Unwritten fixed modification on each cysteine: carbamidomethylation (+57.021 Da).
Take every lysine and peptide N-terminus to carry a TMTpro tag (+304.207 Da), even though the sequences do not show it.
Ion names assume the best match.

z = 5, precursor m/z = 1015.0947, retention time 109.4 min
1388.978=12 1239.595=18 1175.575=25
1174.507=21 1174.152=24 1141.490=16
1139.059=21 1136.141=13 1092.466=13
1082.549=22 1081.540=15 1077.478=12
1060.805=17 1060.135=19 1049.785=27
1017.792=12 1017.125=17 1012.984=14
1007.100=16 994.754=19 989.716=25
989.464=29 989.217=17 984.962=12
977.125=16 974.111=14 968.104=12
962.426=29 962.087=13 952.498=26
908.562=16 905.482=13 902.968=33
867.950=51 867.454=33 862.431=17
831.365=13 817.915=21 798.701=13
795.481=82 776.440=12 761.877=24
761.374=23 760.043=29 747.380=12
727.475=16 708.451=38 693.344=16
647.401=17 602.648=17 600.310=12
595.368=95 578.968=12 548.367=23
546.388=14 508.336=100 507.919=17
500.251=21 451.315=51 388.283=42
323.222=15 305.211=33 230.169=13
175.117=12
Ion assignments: 451.315 = y1, 508.336 = y2, 595.368 = y3, 708.451 = y4, 795.481 = y5, 908.562 = y6, 727.475 = y8^2, 862.431 = b6, 500.251 = b7^2, 600.310 = b9^2, 761.374 = b12^2, 507.919 = b12^3, 817.915 = b13^2, 867.454 = b14^2, 902.968 = b15^2, 952.498 = b16^2, 1081.540 = b18^2, 1139.059 = b19^2, 1092.466 = b27^3, 546.388 = internal KL, 647.401 = internal DVK, 776.440 = internal EDVK, 305.211 = tag ion, 761.877 = b12^2 isotope, 867.950 = b14^2 isotope
Best candidate: CGSGPVHISGQHLVAVEEDAES(ph)EDEEEEDVKLLSISGK
ID confidence: 90%
Next best: -
Mods: phosphorylation on S22
Mass error: -9.2 ppm
Explained intensity: 53%
Cleavages seen: 18 of 37
Protein's organism: Homo sapiens
Precursor neutral mass: 5070.437 Da

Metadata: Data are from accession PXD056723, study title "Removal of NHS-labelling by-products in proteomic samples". Species listed for the study: Homo sapiens and Bos taurus. Tryptic digests labelled with TMTpro, quenched/treated with Tris, hydroxylamine or methylamine (or methanol, ammonium hydroxide for protein mix, 3 h); channels pooled and phosphopeptides enriched with magnetic Zr IMAC beads; LC-MS/MS on Orbitrap Ascend. Experimental condition: strain: Expi293; material: cell line tryptic peptides; treatment: pooled quench conditions; extract: phosphopeptide enriched (Zr IMAC); pooled channels: Tris, hydroxylamine, methylamine quench. Proteolysis: trypsin. Acquired on Orbitrap Ascend with HCD.